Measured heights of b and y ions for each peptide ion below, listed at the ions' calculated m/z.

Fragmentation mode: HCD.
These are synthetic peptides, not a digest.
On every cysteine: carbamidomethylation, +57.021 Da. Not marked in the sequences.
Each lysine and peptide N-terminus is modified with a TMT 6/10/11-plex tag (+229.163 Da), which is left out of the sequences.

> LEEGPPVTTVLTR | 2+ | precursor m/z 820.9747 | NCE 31
175.119   57 (y(1))
276.167   11 (y(2))
343.254   78 (b(1))
389.251   11 (y(3))
472.297   84 (b(2))
488.319   8 (y(4))
492.298   5 (y(9)²⁺)
589.367   8 (y(5))
601.339   100 (b(3))
658.361   75 (b(4))
690.414   11 (y(6))
755.414   12 (b(5))
852.466   2 (b(6))
886.536   15 (y(8))
951.535   26 (b(7))
983.588   58 (y(9))
1040.610   90 (y(10))
1052.583   12 (b(8))
1153.630   11 (b(9))
1169.652   48 (y(11))
1252.699   16 (b(10))
1298.695   60 (y(12))
1365.783   12 (b(11))
1466.830   16 (b(12))

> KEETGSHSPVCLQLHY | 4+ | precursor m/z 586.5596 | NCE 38
182.081   34 (y(1))
294.218   7 (b(1)²⁺)
319.140   46 (y(2))
358.739   6 (b(2)²⁺)
409.896   14 (b(7)³⁺)
423.260   7 (b(3)²⁺)
432.224   8 (y(3))
438.907   28 (b(8)³⁺)
471.258   18 (b(9)³⁺)
473.784   7 (b(4)²⁺)
502.295   26 (b(5)²⁺)
504.280   12 (b(10)³⁺)
515.263   7 (y(8)²⁺)
543.256   4 (y(14)³⁺)
545.811   100 (b(6)²⁺)
557.624   21 (b(11)³⁺)
587.428   31 (b(1))
595.319   13 (b(12)³⁺)
614.340   36 (b(7)²⁺)
638.005   5 (b(13)³⁺)
657.856   32 (b(8)²⁺)
673.367   7 (y(5))
706.383   4 (b(9)²⁺)
755.917   8 (b(10)²⁺)
833.397   17 (y(6))
892.474   3 (b(12)²⁺)
932.466   6 (y(7))
1029.519   7 (y(8))
1090.615   6 (b(6))

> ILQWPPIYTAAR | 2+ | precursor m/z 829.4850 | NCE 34
175.119   14 (y(1))
246.156   3 (y(2))
317.193   3 (y(3))
343.254   56 (b(1))
418.241   3 (y(4))
444.751   2 (y(8)²⁺)
456.338   37 (b(2))
581.304   4 (y(5))
584.397   78 (b(3))
770.476   55 (b(4))
791.441   11 (y(7))
867.529   3 (b(5))
888.494   100 (y(8))
1074.573   30 (y(9))
1077.666   5 (b(7))
1202.632   21 (y(10))
1240.729   3 (b(8))
1315.716   36 (y(11))
1341.777   1 (b(9))
1483.851   4 (b(11))

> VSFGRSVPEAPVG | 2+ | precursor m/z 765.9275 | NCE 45
175.108   26 (y(2))
272.160   100 (y(3))
329.239   81 (b(1))
343.198   20 (y(4))
416.271   56 (b(2))
432.250   19 (b(6)²⁺)
472.240   2 (y(5))
481.785   8 (b(7)²⁺)
530.311   7 (b(8)²⁺)
563.339   28 (b(3))
569.293   10 (y(6))
594.832   31 (b(9)²⁺)
620.361   29 (b(4))
630.351   5 (b(10)²⁺)
678.877   1 (b(11)²⁺)
776.462   12 (b(5))
863.494   5 (b(6))
962.562   2 (b(7))
968.516   3 (y(10))
1059.615   1 (b(8))
1115.584   3 (y(11))
1188.657   17 (b(9))
1202.616   6 (y(12))
1259.695   1 (b(10))
1356.747   1 (b(11))

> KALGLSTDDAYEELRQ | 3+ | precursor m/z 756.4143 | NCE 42
147.076   16 (y(1))
294.218   43 (b(1)²⁺)
303.178   12 (y(2))
329.736   62 (b(2)²⁺)
386.278   55 (b(3)²⁺)
414.789   100 (b(4)²⁺)
416.262   52 (y(3))
471.331   30 (b(5)²⁺)
514.847   18 (b(6)²⁺)
545.304   18 (y(4))
565.371   4 (b(7)²⁺)
587.428   19 (b(1))
622.884   22 (b(8)²⁺)
658.465   9 (b(2))
674.347   9 (y(5))
680.398   75 (b(9)²⁺)
715.916   28 (b(10)²⁺)
771.549   6 (b(3))
797.448   3 (b(11)²⁺)
828.571   9 (b(4))
837.410   8 (y(6))
861.969   3 (b(12)²⁺)
908.447   29 (y(7))
926.491   1 (b(13)²⁺)
941.655   3 (b(5))
1023.474   16 (y(8))
1028.687   1 (b(6))
1138.501   4 (y(9))
1239.549   4 (y(10))
1244.761   1 (b(8))
1326.581   6 (y(11))
1359.788   3 (b(9))
1496.686   2 (y(13))

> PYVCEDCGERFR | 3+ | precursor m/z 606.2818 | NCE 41
175.119   62 (y(1))
239.648   22 (y(3)²⁺)
304.169   6 (y(4)²⁺)
322.187   32 (y(2))
327.223   4 (b(1))
332.680   8 (y(5)²⁺)
412.695   100 (y(6)²⁺)
470.209   11 (y(7)²⁺)
478.288   8 (y(3))
490.286   99 (b(2))
534.730   2 (y(8)²⁺)
589.355   66 (b(3))
607.331   1 (y(4))
614.745   6 (y(9)²⁺)
664.280   5 (y(10)²⁺)
745.811   7 (y(11)²⁺)
748.329   4 (b(10)²⁺)
749.385   23 (b(4))
824.383   19 (y(6))
878.428   9 (b(5))
939.410   2 (y(7))
993.455   28 (b(6))
1068.453   2 (y(8))
1210.507   2 (b(8))
1228.483   6 (y(9))
1339.550   3 (b(9))

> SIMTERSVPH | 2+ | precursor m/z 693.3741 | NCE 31
156.077   100 (y(1))
253.130   73 (y(2))
317.202   19 (b(1))
430.286   11 (b(2))
474.263   18 (b(6)²⁺)
517.779   13 (b(7)²⁺)
561.327   9 (b(3))
567.313   24 (b(8)²⁺)
595.331   12 (y(5))
615.839   16 (b(9)²⁺)
947.518   9 (b(6))
956.462   12 (y(8))
1069.546   10 (y(9))
1133.619   14 (b(8))

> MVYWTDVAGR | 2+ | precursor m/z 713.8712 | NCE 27
175.119   13 (y(1))
232.140   3 (y(2))
303.178   5 (y(3))
361.211   33 (b(1))
402.246   100 (y(4))
460.279   31 (b(2))
517.273   5 (y(5))
618.321   6 (y(6))
623.342   22 (b(3))
804.400   16 (y(7))
809.422   12 (b(4))
910.469   5 (b(5))
967.463   31 (y(8))
1025.496   90 (b(6))
1066.532   34 (y(9))
1124.565   13 (b(7))
1195.602   11 (b(8))
1252.623   9 (b(9))